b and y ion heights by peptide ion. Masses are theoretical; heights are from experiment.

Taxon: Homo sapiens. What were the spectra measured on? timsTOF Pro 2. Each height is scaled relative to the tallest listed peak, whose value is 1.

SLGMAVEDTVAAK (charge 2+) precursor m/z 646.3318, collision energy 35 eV
733.373 / 1.000 y(7)
903.478 / 0.729 y(9)
604.330 / 0.700 y(6)
559.291 / 0.624 b(6)
388.255 / 0.529 y(4)
832.441 / 0.388 y(8)
1091.540 / 0.388 y(11)
1145.551 / 0.347 b(12)
803.360 / 0.323 b(8)
1003.477 / 0.312 b(10)
460.222 / 0.159 b(5)

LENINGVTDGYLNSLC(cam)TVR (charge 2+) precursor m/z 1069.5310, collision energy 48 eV
849.425 / 1.000 y(7)
1013.490 / 0.893 b(10)
962.509 / 0.732 y(8)
357.177 / 0.690 b(3)
735.382 / 0.673 y(6)
740.394 / 0.649 b(7)
1554.758 / 0.613 y(14)
584.304 / 0.560 b(5)
243.134 / 0.548 b(2)
375.235 / 0.536 y(3)
641.325 / 0.524 b(6)
535.266 / 0.488 y(4)
648.350 / 0.482 y(5)
1398.668 / 0.470 y(12)
1403.680 / 0.464 b(13)
841.441 / 0.452 b(8)
1125.572 / 0.411 y(9)
470.261 / 0.405 b(4)
956.468 / 0.405 b(9)
1289.637 / 0.375 b(12)
1297.620 / 0.369 y(11)
1497.737 / 0.339 y(13)
1182.594 / 0.303 y(10)
1176.553 / 0.185 b(11)

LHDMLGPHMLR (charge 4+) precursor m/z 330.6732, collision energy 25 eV
412.234 / 1.000 y(7)++
556.302 / 0.936 y(4)
278.655 / 0.921 y(4)++
419.243 / 0.771 y(3)
288.203 / 0.764 y(2)
497.218 / 0.707 b(4)
366.177 / 0.628 b(3)
653.355 / 0.414 y(5)
710.377 / 0.393 y(6)
251.150 / 0.371 b(2)
823.461 / 0.300 y(7)

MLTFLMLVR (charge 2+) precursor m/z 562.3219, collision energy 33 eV
879.512 / 1.000 y(7)
778.464 / 0.553 y(6)
631.396 / 0.357 y(5)
493.248 / 0.286 b(4)
387.271 / 0.275 y(3)
346.180 / 0.163 b(3)
518.312 / 0.163 y(4)
992.596 / 0.163 y(8)

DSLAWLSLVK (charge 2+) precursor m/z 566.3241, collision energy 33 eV
745.461 / 1.000 y(6)
816.498 / 0.782 y(7)
559.381 / 0.696 y(5)
446.297 / 0.613 y(4)
359.265 / 0.434 y(3)
929.582 / 0.325 y(8)
316.150 / 0.197 b(3)
573.267 / 0.187 b(5)
773.383 / 0.177 b(7)
387.187 / 0.161 b(4)
686.351 / 0.057 b(6)